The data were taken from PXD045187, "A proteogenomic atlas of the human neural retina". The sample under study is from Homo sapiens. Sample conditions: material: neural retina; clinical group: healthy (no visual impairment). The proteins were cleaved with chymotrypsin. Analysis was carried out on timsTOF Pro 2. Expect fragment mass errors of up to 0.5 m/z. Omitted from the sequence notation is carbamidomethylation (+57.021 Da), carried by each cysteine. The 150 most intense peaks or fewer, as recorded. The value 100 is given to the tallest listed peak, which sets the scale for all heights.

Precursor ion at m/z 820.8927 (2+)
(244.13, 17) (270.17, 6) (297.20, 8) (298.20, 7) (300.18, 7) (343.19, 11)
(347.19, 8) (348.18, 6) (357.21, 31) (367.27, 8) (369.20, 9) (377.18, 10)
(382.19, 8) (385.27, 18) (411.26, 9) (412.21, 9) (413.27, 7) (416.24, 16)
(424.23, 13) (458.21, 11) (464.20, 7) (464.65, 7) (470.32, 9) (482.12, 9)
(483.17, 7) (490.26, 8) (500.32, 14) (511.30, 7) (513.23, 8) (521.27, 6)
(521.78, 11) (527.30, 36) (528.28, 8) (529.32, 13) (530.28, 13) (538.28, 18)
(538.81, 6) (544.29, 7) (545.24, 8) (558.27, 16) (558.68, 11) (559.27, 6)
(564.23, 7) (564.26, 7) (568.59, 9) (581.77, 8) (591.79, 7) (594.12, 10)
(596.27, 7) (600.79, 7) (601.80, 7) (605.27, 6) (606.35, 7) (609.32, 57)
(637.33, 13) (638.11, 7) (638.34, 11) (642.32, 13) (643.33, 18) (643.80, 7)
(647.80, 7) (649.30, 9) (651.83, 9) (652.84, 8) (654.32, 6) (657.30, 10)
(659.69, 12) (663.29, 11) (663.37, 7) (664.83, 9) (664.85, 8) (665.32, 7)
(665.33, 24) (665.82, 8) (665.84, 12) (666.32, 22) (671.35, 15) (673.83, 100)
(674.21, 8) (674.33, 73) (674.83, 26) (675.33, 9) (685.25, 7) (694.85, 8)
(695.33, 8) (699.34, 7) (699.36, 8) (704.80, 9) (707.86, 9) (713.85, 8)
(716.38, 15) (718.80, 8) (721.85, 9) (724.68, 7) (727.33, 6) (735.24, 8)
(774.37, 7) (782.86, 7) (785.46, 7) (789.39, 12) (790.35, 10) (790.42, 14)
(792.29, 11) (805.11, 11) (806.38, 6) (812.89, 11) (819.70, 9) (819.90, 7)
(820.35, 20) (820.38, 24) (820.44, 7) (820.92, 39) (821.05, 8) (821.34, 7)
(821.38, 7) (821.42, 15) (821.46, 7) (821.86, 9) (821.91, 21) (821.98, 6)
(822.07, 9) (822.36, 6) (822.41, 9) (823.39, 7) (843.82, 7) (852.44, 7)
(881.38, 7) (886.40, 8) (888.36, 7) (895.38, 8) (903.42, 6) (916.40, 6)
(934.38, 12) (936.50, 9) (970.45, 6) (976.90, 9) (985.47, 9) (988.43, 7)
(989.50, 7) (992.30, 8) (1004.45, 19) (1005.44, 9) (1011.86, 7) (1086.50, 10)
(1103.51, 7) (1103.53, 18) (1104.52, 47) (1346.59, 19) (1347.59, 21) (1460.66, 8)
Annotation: 424.23 = y3, 538.28 = y4, 637.33 = y5, 852.44 = y7, 300.18 = b3, 413.27 = b4, 527.30 = b5, 642.32 = b6, 789.39 = b7, 903.42 = b8, 1004.45 = b9, 1103.53 = b10, 1346.59 = b12, 521.27 = y4-NH3, 886.40 = b8-NH3, 1086.50 = b10-NH3, 385.27 = a4, 528.28 = b5 iso1, 1005.44 = b9 iso1
Candidate peptides:
1. LADINDFNTVNEIY: 90%
Theoretical neutral mass: 1639.7730 Da
Mass error: -1.3 ppm
Share of listed intensity explained: 14%
Bond coverage: 10 of 13
Source protein: 2-iminobutanoate/2-iminopropanoate deaminase (RIDA, P52758)
Protein positions: 83-96
Stretches of unproven order: L1-D3, I13-Y14